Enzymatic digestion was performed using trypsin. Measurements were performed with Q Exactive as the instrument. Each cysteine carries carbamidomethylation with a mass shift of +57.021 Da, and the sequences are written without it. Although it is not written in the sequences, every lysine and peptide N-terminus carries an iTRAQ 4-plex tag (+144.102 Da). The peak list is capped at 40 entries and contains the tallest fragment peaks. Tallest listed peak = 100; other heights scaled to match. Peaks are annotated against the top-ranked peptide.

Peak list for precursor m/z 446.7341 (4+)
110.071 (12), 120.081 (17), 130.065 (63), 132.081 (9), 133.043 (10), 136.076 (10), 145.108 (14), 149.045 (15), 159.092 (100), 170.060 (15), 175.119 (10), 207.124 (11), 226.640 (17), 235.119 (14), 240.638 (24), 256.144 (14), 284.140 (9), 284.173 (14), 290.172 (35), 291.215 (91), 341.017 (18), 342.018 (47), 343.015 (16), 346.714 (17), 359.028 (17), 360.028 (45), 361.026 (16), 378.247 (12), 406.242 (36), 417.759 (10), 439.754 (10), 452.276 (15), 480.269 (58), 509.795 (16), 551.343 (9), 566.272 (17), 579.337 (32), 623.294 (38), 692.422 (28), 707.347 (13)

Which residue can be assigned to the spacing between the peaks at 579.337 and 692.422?
Gap: 113.085 | Match: leucine or isoleucine (L/I) | Residue mass: 113.084

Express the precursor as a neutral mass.
1782.907 Da, obtained as 4 × (m/z − 1.00728).

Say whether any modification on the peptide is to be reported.
Negative.

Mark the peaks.
H immonium (110.07), C(cam) immonium (133.04), tag ion (145.11), W immonium (159.09), PH-CO internal (207.12), PH internal (235.12), b3(2+) (240.64), WP-CO internal (256.14), WP internal (284.14), b4(2+) (290.17), y1 (291.22), b5(2+) (346.71), y2 (406.24), b6(2+) (439.75), a3 (452.28), b3 (480.27), a4 (551.34), y3 (566.27), b4 (579.34), y4 (623.29), b5 (692.42)

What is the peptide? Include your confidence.
TPHVLWPWGCDK
Probability: 99%

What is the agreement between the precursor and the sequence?
The error is -2.6 ppm, given a calculated m/z of 446.7353.

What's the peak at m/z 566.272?
At m/z 566.272: y3, corresponding to the last 3 residues (CDK), charge 1+.

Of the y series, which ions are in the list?
y1, y2, y3 and y4.

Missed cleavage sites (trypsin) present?
Count: 0.